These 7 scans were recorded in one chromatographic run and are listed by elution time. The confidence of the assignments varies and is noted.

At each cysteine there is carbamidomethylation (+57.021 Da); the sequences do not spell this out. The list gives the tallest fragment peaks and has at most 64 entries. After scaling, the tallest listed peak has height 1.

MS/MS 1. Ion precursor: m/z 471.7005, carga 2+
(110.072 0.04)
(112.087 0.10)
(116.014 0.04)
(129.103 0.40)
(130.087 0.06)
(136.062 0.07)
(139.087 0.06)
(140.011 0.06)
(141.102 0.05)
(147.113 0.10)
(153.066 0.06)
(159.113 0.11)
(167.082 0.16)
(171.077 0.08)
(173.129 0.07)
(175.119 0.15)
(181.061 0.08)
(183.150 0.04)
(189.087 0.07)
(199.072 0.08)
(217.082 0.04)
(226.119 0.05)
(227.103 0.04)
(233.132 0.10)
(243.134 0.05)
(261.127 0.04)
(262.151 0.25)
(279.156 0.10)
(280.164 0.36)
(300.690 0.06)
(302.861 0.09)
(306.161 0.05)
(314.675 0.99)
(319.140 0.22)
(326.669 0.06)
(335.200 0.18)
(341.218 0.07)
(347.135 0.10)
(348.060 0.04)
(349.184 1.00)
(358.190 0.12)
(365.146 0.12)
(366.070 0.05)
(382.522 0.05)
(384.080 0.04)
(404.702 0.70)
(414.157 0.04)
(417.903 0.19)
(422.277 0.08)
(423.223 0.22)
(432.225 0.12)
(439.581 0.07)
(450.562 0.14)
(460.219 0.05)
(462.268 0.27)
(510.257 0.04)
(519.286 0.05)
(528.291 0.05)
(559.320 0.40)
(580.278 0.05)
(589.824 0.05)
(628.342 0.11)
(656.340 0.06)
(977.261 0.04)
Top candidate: ESS(ph)PLSSR (firm, 99%)
Monoisotopic mass: 941.3855 Da
Backbone bonds with an ion: 6 of 7
From protein: Phosphatidate phosphatase LPIN1 (LPIN1, Q14693)
Order not shown by the fragments: E1-S2
What each peak is: R-NH3 immonium (112.087) | y(1) (175.119) | a(2) (189.087) | b(2)-H2O (199.072) | b(2) (217.082) | y(2) (262.151) | y(5)^2+ (280.164) | y(6)-H3PO4^2+ (314.675) | y(3) (349.184) | y(7)-H3PO4^2+ (358.190) | b(3)-H2O (366.070) | b(3) (384.080) | y(4) (462.268) | y(5) (559.320) | y(6)-H3PO4 (628.342)

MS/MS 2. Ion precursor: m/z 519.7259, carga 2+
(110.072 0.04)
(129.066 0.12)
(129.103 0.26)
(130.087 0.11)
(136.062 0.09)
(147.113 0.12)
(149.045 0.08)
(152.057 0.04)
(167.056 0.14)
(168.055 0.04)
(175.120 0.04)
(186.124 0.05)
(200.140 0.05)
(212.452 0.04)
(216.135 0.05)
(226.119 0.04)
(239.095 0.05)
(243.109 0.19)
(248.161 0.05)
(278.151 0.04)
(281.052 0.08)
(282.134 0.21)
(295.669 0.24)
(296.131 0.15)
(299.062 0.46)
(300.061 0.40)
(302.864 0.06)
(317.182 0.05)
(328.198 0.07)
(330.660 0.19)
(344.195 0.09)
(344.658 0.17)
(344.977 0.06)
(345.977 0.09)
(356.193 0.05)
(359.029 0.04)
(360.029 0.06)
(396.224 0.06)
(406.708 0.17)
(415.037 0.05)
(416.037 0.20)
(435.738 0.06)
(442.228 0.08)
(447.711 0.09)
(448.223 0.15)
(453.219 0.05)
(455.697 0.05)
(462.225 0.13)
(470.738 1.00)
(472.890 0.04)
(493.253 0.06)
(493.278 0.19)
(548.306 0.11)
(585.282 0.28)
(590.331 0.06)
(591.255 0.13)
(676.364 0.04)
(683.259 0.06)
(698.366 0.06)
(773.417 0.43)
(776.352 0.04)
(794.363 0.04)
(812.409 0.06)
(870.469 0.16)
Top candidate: GANIHMS(ph)TK (good, 95%)
Monoisotopic mass: 1037.4365 Da
Backbone bonds with an ion: 6 of 8
From protein: Ankyrin-2 (ANK2, Q01484)
Order not shown by the fragments: G1-A2, M6-S7
What each peak is: H immonium (110.072) | b(2) (129.066) | y(1)-H2O (129.103) | y(1)-NH3 (130.087) | y(1) (147.113) | b(3) (243.109) | y(2) (248.161) | y(3)-H3PO4 (317.182) | a(4) (328.198) | b(4) (356.193) | y(7)-H3PO4^2+ (406.708) | y(8)-H3PO4^2+ (442.228) | y(4)-H3PO4 (448.223) | y(7)^2+ (455.697) | parent-H3PO4^2+ (470.738) | b(5) (493.253) | y(5)-H3PO4 (585.282) | y(5) (683.259) | y(6)-H3PO4 (698.366) | b(8)-H3PO4 (794.363) | y(7)-H3PO4 (812.409)

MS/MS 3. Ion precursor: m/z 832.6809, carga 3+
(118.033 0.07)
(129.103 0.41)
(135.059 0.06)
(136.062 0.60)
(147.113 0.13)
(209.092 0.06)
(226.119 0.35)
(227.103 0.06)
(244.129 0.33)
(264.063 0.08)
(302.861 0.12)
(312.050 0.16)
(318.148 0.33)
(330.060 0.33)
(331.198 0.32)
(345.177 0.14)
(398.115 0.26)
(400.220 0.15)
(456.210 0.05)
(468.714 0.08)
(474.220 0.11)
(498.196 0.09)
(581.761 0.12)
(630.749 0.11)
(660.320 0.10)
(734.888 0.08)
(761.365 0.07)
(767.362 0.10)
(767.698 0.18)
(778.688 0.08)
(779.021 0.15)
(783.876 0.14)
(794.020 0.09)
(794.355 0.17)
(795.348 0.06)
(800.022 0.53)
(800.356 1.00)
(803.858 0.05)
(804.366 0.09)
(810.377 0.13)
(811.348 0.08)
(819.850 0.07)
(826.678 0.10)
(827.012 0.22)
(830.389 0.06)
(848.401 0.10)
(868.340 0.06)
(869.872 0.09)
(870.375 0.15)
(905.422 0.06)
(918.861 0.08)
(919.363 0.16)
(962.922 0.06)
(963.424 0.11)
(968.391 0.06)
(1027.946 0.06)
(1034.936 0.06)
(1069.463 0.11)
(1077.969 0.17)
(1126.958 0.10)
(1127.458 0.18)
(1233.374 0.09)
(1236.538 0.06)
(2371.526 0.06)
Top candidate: DKTESVTSGPM(ox)SPEGS(ph)PSKS(ph)PSK (firm, 98%)
Monoisotopic mass: 2495.0176 Da
Backbone bonds with an ion: 13 of 22
From protein: Beta-adducin (ADD2, P35612)
Order not shown by the fragments: D1-K2, P10-S12, P13-S16, P17-K19, P21-S22
What each peak is: y(1)-H2O (129.103) | y(1) (147.113) | b(2)-H2O (226.119) | b(2)-NH3 (227.103) | b(2) (244.129) | y(3) (331.198) | b(3) (345.177) | y(4)-H3PO4 (400.220) | b(4)-H2O (456.210) | y(9)-H3PO4^2+ (468.714) | b(4) (474.220) | y(4) (498.196) | y(11)-H3PO4^2+ (581.761) | y(11)^2+ (630.749) | b(6) (660.320) | b(7) (761.365) | parent-H3PO4^3+ (800.022) | parent-H3PO4^3+ 13C (800.356) | y(7) (810.377) | parent-CH4SO^3+ (811.348) | parent-H2O^3+ (826.678) | parent-NH3^3+ (827.012) | b(8)-H2O (830.389) | b(8) (848.401) | y(16)^2+ (868.340) | y(17)-H3PO4^2+ (869.872) | y(17)-H3PO4^2+ 13C (870.375) | b(9) (905.422) | y(17)^2+ (918.861) | y(17)^2+ 13C (919.363) | y(19)-H3PO4^2+ (962.922) | y(19)-H3PO4^2+ 13C (963.424) | y(18)^2+ (968.391) | y(21)-H3PO4^2+ (1077.969) | y(21)^2+ (1126.958) | y(21)^2+ 13C (1127.458) | b(12) (1236.538)

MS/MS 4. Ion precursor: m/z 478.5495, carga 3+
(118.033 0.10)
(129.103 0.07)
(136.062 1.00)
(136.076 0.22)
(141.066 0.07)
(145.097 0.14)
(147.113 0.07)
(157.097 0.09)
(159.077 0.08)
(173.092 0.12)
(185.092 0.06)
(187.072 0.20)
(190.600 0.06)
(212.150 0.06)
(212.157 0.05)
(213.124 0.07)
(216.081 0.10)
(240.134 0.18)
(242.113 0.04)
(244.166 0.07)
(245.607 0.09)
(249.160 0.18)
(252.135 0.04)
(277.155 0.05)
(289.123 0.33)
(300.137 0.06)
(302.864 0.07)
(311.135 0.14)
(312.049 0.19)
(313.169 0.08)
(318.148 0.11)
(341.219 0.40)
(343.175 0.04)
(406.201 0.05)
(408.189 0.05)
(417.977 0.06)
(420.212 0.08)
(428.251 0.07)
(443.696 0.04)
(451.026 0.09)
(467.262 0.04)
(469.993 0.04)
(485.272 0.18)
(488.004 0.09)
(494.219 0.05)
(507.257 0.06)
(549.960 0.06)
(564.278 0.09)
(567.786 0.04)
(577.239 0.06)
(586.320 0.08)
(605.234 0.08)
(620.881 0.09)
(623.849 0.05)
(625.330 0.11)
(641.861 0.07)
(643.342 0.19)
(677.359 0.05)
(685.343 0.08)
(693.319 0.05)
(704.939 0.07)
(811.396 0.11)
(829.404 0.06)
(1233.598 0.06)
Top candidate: SPGS(ph)PVGEGTGSPPK (good, 95%)
Monoisotopic mass: 1432.6235 Da
Backbone bonds with an ion: 10 of 14
From protein: Alpha-adducin (ADD1, P35611)
Order not shown by the fragments: S1-P2, S4-V6, G7-E8
What each peak is: y(1)-H2O (129.103) | y(1) (147.113) | a(2) (157.097) | b(2) (185.092) | b(3) (242.113) | y(2) (244.166) | b(4)-H3PO4 (311.135) | y(7)-H2O^2+ (313.169) | y(3) (341.219) | y(9)-H2O^2+ (406.201) | b(5)-H3PO4 (408.189) | y(4) (428.251) | y(5)-H2O (467.262) | y(5) (485.272) | b(6)-H3PO4 (507.257) | b(7)-H3PO4 (564.278) | a(6) (577.239) | y(6) (586.320) | b(6) (605.234) | y(7)-H2O (625.330) | y(7) (643.342) | b(8)-H3PO4 (693.319) | y(9)-H2O (811.396) | y(9) (829.404)

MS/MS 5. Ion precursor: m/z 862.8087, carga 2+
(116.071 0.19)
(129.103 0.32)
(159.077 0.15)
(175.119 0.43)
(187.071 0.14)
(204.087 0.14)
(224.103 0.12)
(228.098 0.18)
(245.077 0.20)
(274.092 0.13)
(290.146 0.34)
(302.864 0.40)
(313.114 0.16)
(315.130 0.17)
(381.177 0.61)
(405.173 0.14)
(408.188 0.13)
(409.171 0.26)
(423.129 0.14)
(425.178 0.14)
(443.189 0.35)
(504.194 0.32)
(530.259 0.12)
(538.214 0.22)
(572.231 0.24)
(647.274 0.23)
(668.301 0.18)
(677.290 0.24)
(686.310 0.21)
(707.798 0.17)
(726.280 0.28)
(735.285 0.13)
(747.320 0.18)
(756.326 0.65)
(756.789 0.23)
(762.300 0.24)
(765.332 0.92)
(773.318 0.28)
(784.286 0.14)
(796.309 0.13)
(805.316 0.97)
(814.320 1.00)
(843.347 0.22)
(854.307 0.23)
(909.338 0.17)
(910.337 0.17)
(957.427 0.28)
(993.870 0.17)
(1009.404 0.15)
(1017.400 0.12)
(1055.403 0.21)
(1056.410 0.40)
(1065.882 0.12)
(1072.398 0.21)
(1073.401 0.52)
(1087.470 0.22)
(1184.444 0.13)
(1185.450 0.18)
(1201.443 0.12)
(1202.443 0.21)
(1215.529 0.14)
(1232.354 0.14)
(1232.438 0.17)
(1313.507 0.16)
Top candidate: SAS(ph)SGAEGDVSS(ph)EREP (speculative, 30%); else SAS(ph)SGAEGDVS(ph)SEREP (speculative, 25%); else SASS(ph)GAEGDVSS(ph)EREP (speculative, 15%); else SASS(ph)GAEGDVS(ph)SEREP (speculative, 10%)
These differ only in where the modification sits.
From protein: D-aminoacyl-tRNA deacylase 1 (DTD1, Q8TEA8)
What each peak is (first sequence): y(1) (116.071) | b(2) (159.077) | b(3)-H3PO4 (228.098) | b(4)-H3PO4 (315.130) | b(6)-H3PO4 (443.189) | y(4) (530.259) | b(7)-H3PO4 (572.231) | y(6)-H3PO4 (686.310) | y(6) (784.286) | b(10)-H3PO4 (843.347) | y(9)-H3PO4 (957.427) | y(9) (1055.403) | y(10) (1184.444) | y(10) 13C (1185.450)

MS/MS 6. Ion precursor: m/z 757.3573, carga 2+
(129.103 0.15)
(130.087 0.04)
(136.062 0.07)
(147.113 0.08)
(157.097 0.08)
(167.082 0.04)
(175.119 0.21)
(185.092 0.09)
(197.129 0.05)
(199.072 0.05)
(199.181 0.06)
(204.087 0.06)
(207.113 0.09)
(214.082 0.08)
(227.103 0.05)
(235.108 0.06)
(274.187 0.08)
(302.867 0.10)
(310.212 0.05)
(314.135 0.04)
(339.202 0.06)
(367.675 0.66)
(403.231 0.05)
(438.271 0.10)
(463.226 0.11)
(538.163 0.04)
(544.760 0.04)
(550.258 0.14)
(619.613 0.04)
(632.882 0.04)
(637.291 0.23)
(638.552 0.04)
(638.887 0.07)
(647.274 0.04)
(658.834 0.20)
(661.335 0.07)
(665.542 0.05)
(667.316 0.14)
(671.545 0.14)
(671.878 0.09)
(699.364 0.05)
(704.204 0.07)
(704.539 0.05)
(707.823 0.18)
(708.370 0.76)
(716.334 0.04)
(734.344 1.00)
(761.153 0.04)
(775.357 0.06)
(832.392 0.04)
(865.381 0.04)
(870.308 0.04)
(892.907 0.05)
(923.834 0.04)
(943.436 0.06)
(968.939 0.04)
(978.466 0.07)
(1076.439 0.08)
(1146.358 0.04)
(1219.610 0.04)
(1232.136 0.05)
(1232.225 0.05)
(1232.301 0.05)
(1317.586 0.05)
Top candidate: VPLQLES(ph)PHEER (firm, 99%)
Monoisotopic mass: 1512.6974 Da
Backbone bonds with an ion: 6 of 11
From protein: Diacylglycerol kinase eta (DGKH, Q86XP1)
Order not shown by the fragments: L5-S7, P8-E11
What each peak is: y(1) (175.119) | b(2) (197.129) | b(3) (310.212) | int(PLQ) (339.202) | b(4) (438.271) | y(11)-H3PO4^2+ (658.834) | y(5) (667.316) | y(11)^2+ (707.823) | parent-H3PO4^2+ (708.370) | y(7)-H3PO4 (865.381) | y(8)-H3PO4 (978.466) | y(8) (1076.439) | y(10)-H3PO4 (1219.610) | y(10) (1317.586)

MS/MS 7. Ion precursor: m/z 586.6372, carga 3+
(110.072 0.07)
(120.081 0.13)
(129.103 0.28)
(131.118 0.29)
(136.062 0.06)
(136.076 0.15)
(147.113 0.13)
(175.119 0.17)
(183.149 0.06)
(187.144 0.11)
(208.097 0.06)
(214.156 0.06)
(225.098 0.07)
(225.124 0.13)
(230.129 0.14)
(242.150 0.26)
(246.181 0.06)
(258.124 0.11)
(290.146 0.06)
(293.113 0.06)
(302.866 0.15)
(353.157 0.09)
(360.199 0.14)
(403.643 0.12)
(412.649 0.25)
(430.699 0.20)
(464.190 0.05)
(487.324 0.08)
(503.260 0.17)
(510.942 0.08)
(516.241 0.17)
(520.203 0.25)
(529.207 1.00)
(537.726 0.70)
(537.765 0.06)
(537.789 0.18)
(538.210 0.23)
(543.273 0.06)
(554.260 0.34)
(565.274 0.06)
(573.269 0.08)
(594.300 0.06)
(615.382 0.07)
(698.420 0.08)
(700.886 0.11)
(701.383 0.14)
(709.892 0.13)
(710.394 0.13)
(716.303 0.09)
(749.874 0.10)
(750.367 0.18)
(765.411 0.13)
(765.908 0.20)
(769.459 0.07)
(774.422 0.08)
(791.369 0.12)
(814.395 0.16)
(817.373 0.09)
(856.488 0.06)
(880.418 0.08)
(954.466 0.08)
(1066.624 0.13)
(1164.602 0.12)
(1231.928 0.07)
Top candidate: LQQSHPLSAT(ph)QIQVK (fair, 80%); else LQQSHPLS(ph)ATQIQVK (speculative, 20%)
These differ only in where the modification sits.
From protein: Spectrin alpha chain, non-erythrocytic 1 (SPTAN1, Q13813)
What each peak is (first sequence): H immonium (110.072) | y(1)-H2O (129.103) | y(1) (147.113) | a(2) (214.156) | b(2)-NH3 (225.124) | b(2) (242.150) | y(2) (246.181) | int(QSH) (353.157) | y(4) (487.324) | b(5) (594.300) | y(5) (615.382) | y(6)-H3PO4 (698.420) | y(13)-H3PO4^2+ (709.892) | y(13)-H3PO4^2+ 13C (710.394) | y(13)-H2O^2+ (749.874) | y(13)-NH3^2+ (750.367) | y(7)-H3PO4 (769.459) | y(14)-NH3^2+ (814.395) | y(8)-H3PO4 (856.488) | y(8) (954.466) | y(10)-H3PO4 (1066.624) | y(10) (1164.602)

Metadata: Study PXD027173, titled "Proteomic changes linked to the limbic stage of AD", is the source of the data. Derived from Homo sapiens. Sample details: material: brain tissue, entorhinal cortex; clinical group: Alzheimer's disease (Braak stage III-IV); extract: Fe(III)-IMAC phosphopeptide enrichment. Digestion was done with trypsin. Note that the data were acquired on Q Exactive HF with HCD fragmentation.